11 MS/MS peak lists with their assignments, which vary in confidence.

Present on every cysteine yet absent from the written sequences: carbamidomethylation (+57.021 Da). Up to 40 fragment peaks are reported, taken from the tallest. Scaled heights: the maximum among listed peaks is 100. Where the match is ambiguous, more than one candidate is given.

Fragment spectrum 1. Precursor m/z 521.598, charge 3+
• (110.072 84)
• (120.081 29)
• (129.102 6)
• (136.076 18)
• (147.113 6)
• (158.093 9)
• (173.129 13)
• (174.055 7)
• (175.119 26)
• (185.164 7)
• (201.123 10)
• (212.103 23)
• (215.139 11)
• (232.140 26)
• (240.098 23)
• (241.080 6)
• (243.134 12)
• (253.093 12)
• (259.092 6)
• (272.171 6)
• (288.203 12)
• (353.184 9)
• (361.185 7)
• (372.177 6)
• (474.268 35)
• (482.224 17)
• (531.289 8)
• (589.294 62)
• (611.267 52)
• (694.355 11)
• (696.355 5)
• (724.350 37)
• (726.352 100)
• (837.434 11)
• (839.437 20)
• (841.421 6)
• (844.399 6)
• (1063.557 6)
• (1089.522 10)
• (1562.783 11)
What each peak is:
- immonium H, 110.072
- y1-NH3, 158.093
- y1, 175.119
- int EL-CO, 215.139
- y2, 232.140
- b2-H2O, 240.098
- b2-NH3, 241.080
- int EL, 243.134
- int HD, 253.093
- b3-H2O, 353.184
- y3, 361.185
- int ELE, 372.177
- y4, 474.268
- b4-H2O, 482.224
- y5, 589.294
- b5, 611.267
- a6, 696.355
- b6, 724.350
- y6, 726.352
- b7, 837.434
- y7, 839.437
- y9, 1063.557
- b9, 1089.522
- parent, 1562.783
Possible identities:
1) QELEE(-h2o)LLHDLEGR: likely
2) QELE(-h2o)ELLHDLEGR: unlikely
Localization is not certain.

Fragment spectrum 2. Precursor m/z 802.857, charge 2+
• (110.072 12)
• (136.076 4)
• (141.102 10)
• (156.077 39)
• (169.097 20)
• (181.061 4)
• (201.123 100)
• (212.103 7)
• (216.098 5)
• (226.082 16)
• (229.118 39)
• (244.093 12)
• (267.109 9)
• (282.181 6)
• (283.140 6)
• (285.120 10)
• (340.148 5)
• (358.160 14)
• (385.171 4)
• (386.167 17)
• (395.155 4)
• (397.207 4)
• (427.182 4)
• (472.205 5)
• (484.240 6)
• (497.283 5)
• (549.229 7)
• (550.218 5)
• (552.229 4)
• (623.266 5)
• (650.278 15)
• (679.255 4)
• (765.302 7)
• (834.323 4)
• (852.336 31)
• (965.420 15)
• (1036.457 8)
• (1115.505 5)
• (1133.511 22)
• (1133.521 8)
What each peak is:
- immonium H, 110.072
- immonium Y, 136.076
- int PA-CO, 141.102
- y1, 156.077
- int PA, 169.097
- a2, 201.123
- int NP, 212.103
- int EN-CO, 216.098
- int EN-H2O, 226.082
- b2, 229.118
- int EN, 244.093
- y2-H2O, 267.109
- int PAI, 282.181
- int NPA, 283.140
- y2, 285.120
- b3-H2O, 340.148
- b3, 358.160
- y3, 386.167
- b4, 472.205
- int PAISD, 484.240
- y4, 549.229
- b5-NH3, 552.229
- b6-NH3, 623.266
- y5, 650.278
- y6, 765.302
- y7-H2O, 834.323
- y7, 852.336
- y8, 965.420
- y9, 1036.457
- y10-H2O, 1115.505
- y10, 1133.511
Possible identities:
1) DIENPAISDTYTEH: confident
Modified residues: none
Calculated mass: 1603.7002 Da
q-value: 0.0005

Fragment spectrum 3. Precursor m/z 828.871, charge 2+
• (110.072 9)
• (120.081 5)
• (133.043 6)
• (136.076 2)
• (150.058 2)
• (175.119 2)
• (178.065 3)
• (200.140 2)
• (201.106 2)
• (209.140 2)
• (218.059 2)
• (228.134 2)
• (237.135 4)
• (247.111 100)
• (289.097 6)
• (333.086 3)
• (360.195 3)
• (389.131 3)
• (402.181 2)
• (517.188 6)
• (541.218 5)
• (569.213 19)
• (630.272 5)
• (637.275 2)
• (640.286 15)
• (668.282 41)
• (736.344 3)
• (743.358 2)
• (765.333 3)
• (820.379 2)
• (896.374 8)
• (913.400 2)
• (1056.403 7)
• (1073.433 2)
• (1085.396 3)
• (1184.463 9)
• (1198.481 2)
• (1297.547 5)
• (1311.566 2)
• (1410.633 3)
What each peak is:
- immonium H, 110.072
- immonium C(cam), 133.043
- y1, 150.058
- int VH-CO, 209.140
- b2, 218.059
- int VH, 237.135
- y2, 247.111
- int CQ, 289.097
- b3, 333.086
- y3, 360.195
- int PMC, 389.131
- int CQL, 402.181
- int PMCQ, 517.188
- a5, 541.218
- b5, 569.213
- int PMCQL, 630.272
- a6, 640.286
- b6, 668.282
- int PMCQLL, 743.358
- b7, 765.333
- b8, 896.374
- b9, 1056.403
- b10, 1184.463
- b11, 1297.547
- b12, 1410.633
Possible identities:
1) GCDVHVPMCQLLPM: confident
Modified residues: only the fixed ones
Calculated mass: 1655.7292 Da
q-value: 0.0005

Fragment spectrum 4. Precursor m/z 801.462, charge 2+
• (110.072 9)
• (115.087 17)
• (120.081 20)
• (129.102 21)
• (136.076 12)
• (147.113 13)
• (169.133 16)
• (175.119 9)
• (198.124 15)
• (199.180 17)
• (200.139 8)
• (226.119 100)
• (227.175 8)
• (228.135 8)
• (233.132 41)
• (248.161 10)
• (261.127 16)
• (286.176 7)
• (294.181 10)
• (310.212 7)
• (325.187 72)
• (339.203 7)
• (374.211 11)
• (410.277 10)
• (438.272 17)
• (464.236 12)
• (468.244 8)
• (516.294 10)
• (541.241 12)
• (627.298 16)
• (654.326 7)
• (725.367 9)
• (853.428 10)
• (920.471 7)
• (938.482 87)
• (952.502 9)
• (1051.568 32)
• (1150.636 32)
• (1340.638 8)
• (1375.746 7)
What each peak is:
- y1-H2O, 129.102
- immonium Y, 136.076
- y1, 147.113
- a2, 199.180
- b2, 227.175
- y2, 248.161
- int VLP, 310.212
- int PQV, 325.187
- int LPQ, 339.203
- int LPQV, 438.272
- y4, 464.236
- y5, 627.298
- y8-H2O, 920.471
- y8, 938.482
- y9, 1051.568
- y10, 1150.636
- y12, 1375.746
Possible identities:
1) LLPQVLPTIYSETK: confident
Modified residues: none
Calculated mass: 1600.9076 Da
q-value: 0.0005

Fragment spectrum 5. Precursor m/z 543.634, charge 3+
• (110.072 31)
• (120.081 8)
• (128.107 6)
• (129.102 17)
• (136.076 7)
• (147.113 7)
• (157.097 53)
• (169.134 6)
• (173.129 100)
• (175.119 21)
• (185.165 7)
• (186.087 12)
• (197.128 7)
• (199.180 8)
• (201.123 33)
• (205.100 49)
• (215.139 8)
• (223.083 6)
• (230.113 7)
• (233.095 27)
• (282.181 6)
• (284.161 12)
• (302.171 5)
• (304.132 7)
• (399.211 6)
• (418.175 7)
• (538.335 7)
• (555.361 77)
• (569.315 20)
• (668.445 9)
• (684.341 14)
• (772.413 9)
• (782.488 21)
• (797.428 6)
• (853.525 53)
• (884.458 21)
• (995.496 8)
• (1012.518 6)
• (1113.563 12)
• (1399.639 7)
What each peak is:
- immonium H, 110.072
- a2, 173.129
- y1, 175.119
- int IT-H2O, 197.128
- b2, 201.123
- int IT, 215.139
- int TQ, 230.113
- b3-H2O, 284.161
- b3, 302.171
- y3, 399.211
- y5, 569.315
- y6, 684.341
- y7, 797.428
- y8, 884.458
- y9-NH3, 995.496
- y9, 1012.518
- y10, 1113.563
Possible identities:
1) SITVITQSIDGLHSR at M+2: confident
Modified residues: none
Calculated mass: 1625.8737 Da
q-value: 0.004

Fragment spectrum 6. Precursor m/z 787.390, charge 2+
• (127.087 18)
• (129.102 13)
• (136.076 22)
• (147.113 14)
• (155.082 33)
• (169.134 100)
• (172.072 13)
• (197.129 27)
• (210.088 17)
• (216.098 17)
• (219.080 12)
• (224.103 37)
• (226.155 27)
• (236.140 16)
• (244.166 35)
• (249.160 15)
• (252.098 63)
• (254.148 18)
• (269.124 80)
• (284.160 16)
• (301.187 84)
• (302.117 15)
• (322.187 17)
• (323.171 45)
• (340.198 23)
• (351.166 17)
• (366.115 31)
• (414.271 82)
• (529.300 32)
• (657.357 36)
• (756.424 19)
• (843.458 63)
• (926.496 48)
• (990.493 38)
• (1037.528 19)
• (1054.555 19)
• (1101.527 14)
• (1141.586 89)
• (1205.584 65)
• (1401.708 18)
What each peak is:
- int GP-CO, 127.087
- y1-H2O, 129.102
- y1, 147.113
- int GP, 155.082
- int PV-CO, 169.134
- b2, 172.072
- int PV, 197.129
- int SQ, 216.098
- y2-H2O, 226.155
- y2, 244.166
- b3-NH3, 252.098
- int GPV, 254.148
- b3, 269.124
- y3-NH3, 284.160
- y3, 301.187
- b4-NH3, 351.166
- y4, 414.271
- y5, 529.300
- y6, 657.357
- y7, 756.424
- y8, 843.458
- y9-CH4SO, 926.496
- y9, 990.493
- y10-CH4SO, 1054.555
- y10-NH3, 1101.527
- y11-CH4SO, 1141.586
- y11, 1205.584
- y13, 1401.708
Possible identities:
1) NGPVSQM(ox)SVQDLGPK at M+1: confident
Modified residues: oxidation on M7
Calculated mass: 1571.7614 Da
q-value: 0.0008
Protein's organism: Spodoptera frugiperda

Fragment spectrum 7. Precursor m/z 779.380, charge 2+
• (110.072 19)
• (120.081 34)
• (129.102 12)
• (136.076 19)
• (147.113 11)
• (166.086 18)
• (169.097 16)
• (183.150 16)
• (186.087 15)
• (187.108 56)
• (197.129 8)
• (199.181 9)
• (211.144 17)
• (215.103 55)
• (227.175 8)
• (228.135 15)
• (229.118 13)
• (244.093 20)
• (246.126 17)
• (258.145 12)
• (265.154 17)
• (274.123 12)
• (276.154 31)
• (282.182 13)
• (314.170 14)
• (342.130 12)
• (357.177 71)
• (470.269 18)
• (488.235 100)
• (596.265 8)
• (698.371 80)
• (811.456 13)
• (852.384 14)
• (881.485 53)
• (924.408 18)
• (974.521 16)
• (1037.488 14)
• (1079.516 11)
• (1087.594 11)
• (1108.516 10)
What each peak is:
- immonium H, 110.072
- immonium F, 120.081
- y1, 166.086
- a2, 187.108
- b2, 215.103
- y2, 265.154
- b3, 314.170
- b8, 924.408
- b9, 1037.488
- b10, 1108.516
Possible identities:
1) DVVQDTEHIAGQVF: confident
Modified residues: none
Calculated mass: 1556.7471 Da
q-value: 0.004

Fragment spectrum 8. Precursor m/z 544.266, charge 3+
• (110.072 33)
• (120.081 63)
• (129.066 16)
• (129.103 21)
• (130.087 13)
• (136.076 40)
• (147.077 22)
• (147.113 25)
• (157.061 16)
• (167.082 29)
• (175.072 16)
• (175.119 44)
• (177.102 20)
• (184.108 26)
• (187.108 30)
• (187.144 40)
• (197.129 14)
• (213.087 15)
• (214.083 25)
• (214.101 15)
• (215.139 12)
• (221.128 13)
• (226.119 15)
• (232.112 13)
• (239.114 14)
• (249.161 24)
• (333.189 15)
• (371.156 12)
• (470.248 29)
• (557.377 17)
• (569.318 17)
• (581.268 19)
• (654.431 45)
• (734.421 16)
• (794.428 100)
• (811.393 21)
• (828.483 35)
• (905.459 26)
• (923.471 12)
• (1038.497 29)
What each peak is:
- immonium H, 110.072
- immonium F, 120.081
- a2, 147.077
- b2-H2O, 157.061
- b2, 175.072
- y1, 175.119
- int TL-CO, 187.144
- int TL-H2O, 197.129
- b3-H2O, 214.083
- int TL, 215.139
- int PQ, 226.119
- y3, 333.189
- y4, 470.248
- y5, 569.318
- y7, 794.428
- y8-H2O, 905.459
- y8, 923.471
- y9, 1038.497
Possible identities:
1) SSGFTLDEPQVHASR: confident
Modified residues: none
Calculated mass: 1629.7747 Da
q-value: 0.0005

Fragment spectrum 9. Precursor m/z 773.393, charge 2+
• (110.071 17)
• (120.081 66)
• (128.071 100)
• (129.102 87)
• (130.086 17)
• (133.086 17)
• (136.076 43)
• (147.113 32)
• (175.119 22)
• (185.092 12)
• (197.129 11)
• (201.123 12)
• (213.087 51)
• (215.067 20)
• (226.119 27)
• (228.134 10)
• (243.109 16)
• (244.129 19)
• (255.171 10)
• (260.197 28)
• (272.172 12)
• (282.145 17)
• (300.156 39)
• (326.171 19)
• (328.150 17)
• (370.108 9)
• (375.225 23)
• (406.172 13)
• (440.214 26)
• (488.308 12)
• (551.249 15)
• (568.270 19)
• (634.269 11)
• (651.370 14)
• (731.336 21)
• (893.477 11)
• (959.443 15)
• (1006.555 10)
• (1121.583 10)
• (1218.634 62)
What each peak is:
- immonium Y, 136.076
- b2, 215.067
- y2, 260.197
- a3, 300.156
- int LPD, 326.171
- b3, 328.150
- y3, 375.225
- int NQY, 406.172
- int PDLN, 440.214
- y4, 488.308
- int PDLNQ, 568.270
- y5, 651.370
- int PDLNQY, 731.336
- y7, 893.477
- y8, 1006.555
- y9, 1121.583
- y10, 1218.634
Possible identities:
1) (fo)-EGLPDLNQYLDKL: probable
Modified residues: formylation on the N-terminus
Calculated mass: 1544.7722 Da
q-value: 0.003

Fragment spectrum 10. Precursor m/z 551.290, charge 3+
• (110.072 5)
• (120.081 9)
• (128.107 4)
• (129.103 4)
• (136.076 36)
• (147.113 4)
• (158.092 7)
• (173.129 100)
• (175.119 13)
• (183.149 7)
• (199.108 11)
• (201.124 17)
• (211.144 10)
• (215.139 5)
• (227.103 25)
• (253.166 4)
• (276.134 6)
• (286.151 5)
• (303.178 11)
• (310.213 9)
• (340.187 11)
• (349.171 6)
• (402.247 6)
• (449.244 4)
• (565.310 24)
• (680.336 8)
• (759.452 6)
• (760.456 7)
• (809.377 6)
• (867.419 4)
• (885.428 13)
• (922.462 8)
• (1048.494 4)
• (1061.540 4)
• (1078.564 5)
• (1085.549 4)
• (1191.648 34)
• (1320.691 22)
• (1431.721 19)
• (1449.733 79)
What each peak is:
- immonium Y, 136.076
- y1-NH3, 158.092
- a2, 173.129
- y1, 175.119
- b2, 201.124
- y3-NH3, 286.151
- y3, 303.178
- y4, 402.247
- y5, 565.310
- y6, 680.336
- y7, 809.377
- y8, 922.462
- y9-NH3, 1061.540
- y9, 1078.564
- b9, 1085.549
- y10, 1191.648
- y11, 1320.691
- y12-H2O, 1431.721
- y12, 1449.733
Possible identities:
1) SLEELRLEDYVAGR at M+2: confident
Modified residues: none
Calculated mass: 1648.8420 Da
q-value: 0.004

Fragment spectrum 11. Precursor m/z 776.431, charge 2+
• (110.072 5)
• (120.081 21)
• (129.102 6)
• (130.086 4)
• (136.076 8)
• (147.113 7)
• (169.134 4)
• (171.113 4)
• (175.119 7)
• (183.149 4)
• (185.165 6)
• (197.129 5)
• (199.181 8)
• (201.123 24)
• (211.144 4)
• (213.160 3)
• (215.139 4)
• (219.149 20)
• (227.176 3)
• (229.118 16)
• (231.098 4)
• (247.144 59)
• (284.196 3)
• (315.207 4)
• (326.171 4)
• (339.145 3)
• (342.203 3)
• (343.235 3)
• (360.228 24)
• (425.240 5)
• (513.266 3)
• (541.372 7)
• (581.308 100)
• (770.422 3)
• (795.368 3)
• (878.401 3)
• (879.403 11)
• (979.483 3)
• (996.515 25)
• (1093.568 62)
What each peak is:
- y1-H2O, 129.102
- y1-NH3, 130.086
- immonium Y, 136.076
- y1, 147.113
- a2, 199.181
- b2, 227.176
- b3, 284.196
- y5, 541.372
- b8-H2O, 879.403
Possible identities:
1) LLGM(ox)SDYTLPAILK at M+1: possible

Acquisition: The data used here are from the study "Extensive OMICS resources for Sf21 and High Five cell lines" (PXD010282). The study covers Spodoptera frugiperda and Trichoplusia ni. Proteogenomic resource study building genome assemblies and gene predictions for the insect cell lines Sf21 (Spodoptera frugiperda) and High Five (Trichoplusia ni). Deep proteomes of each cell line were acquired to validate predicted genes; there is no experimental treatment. Cleaved with trypsin. Charge deconvolution was applied to those fragments whose charge was readable.